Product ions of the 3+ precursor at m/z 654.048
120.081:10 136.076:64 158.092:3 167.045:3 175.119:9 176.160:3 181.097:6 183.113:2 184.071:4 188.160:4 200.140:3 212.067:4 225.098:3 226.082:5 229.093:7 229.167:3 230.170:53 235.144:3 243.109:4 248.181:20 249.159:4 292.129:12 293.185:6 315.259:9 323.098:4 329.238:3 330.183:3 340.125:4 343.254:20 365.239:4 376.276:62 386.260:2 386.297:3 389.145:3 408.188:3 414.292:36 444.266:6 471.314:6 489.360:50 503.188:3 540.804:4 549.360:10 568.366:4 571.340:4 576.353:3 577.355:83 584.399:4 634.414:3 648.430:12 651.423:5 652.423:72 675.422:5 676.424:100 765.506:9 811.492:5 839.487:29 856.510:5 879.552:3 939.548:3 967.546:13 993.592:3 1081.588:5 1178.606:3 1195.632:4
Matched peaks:
136.076: Y immonium
229.093: int NN
230.170: intact tag
243.109: int QN
292.129: int YQ
315.259: a1
343.254: b1
376.276: y1
386.297: a2
414.292: b2
489.360: y2
549.360: a3
577.355: b3
634.414: y3-H2O
648.430: a4
652.423: y3
676.424: b4
765.506: y4
811.492: a5
839.487: b5
879.552: y5
939.548: a6
967.546: b6
993.592: y6
1081.588: b7
1178.606: b8-NH3
1195.632: b8
Peptide call: [TMT6plex]-LAYVYQNNIYLK[TMT6plex]
How sure: 99%
Elemental formula: C88[13C]8H148N18[15N]2O23; Theoretical neutral mass: 1959.1235 Da; Cleavages seen: 11 of 11; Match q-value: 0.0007; Protein: Prolyl endopeptidase FAP (FAP, Q12884); Precursor neutral mass: 1959.122 Da

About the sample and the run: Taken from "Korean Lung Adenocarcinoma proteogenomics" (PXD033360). The sample was obtained from Homo sapiens. Conditions of this sample: material: lung tissue; clinical group: never-smoker lung adenocarcinoma without EGFR or ALK alteration; extract: tryptic peptides, high-pH reversed-phase fraction, global proteome; fraction: 2. Digestion enzyme: trypsin. Spectra were recorded on Q Exactive using HCD fragmentation.